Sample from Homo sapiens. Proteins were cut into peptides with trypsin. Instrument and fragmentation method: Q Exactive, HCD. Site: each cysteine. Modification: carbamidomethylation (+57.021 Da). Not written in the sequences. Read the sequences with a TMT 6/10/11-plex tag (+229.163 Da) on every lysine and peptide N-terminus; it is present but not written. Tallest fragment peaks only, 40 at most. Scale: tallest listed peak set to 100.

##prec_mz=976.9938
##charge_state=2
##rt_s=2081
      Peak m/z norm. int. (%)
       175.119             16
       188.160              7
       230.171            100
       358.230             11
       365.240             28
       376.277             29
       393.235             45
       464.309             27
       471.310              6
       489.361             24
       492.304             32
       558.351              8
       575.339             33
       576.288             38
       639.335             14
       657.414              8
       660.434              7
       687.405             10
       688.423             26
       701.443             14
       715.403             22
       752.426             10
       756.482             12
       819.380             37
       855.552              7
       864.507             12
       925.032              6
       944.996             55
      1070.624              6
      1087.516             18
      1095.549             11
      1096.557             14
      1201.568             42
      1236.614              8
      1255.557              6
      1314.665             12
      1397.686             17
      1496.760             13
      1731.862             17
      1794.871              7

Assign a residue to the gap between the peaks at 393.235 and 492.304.
The peaks are 99.069 apart, matching valine (V) with residue mass 99.068.

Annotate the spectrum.
175.12 [y1]; 230.17 [whole tag]; 365.24 [a1]; 393.24 [b1]; 464.31 [a2]; 492.30 [b2]; 575.34 [b3-CH4SO]; 576.29 [y4]; 639.34 [b3]; 688.42 [b4-CH4SO]; 752.43 [b4]; 819.38 [y6]; 945.00 [prec-CH4SO^2]; 1201.57 [y10]; 1314.67 [y11]; 1397.69 [y12-CH4SO]; 1496.76 [y13-CH4SO]

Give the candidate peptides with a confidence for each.
YVM[Oxidation]LPVADQDQCIR (prob. 99%)
Probably mixed in: QLSVVVPSYNEEK [z=2] - 376.28 [y1]; 657.41 [b4]; 756.48 [b5]; 855.55 [b6]; 1095.55 [y7]